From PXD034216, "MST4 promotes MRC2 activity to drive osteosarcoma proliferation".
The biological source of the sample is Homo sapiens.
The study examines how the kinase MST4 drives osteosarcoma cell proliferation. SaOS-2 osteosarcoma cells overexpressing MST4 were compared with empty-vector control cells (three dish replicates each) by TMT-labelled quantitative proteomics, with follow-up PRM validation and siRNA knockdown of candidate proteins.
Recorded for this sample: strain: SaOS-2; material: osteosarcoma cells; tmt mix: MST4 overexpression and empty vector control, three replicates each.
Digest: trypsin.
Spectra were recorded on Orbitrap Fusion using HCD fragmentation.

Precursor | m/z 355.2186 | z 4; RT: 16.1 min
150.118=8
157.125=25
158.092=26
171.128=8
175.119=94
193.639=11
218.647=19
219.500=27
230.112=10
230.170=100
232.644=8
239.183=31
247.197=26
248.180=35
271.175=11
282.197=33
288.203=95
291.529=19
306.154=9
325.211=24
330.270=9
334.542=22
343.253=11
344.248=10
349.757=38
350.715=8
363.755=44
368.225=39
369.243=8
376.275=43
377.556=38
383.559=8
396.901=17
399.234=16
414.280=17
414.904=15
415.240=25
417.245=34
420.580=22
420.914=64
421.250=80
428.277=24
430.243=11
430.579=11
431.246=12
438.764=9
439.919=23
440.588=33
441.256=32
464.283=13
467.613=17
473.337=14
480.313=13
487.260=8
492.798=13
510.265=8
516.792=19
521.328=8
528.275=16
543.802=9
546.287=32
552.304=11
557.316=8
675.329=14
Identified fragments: 175.12 (y1); 288.20 (y2); 417.25 (y3); 546.29 (y4); 675.33 (y5); 516.79 (y6^2); 193.64 (b1^2); 291.53 (b3^3); 334.54 (b4^3); 377.56 (b5^3); 158.09 (y1-NH3); 271.18 (y2-NH3); 399.23 (y3-H2O); 528.28 (y4-H2O); 363.76 (b2-NH3^2); 428.28 (b3-NH3^2); 492.80 (b4-NH3^2); 557.32 (b5-NH3^2); 350.72 (parent-H2O^4); 230.17 (whole tag)
Assignment: (+229.16)-RK(+229.16)EEELR
Match probability: 0.95
Lower-ranked matches: nothing close
PTMs: a TMT 6/10/11-plex tag on the N-terminus and a TMT 6/10/11-plex tag on K2; Calculated mass: 1416.8455 Da; Share of listed intensity explained: 42%; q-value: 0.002; Protein match: Protein SPT2 homolog (SPTY2D1, Q68D10); Location: 50-56; Precursor neutral mass: 1416.845 Da; Order taken from the database: none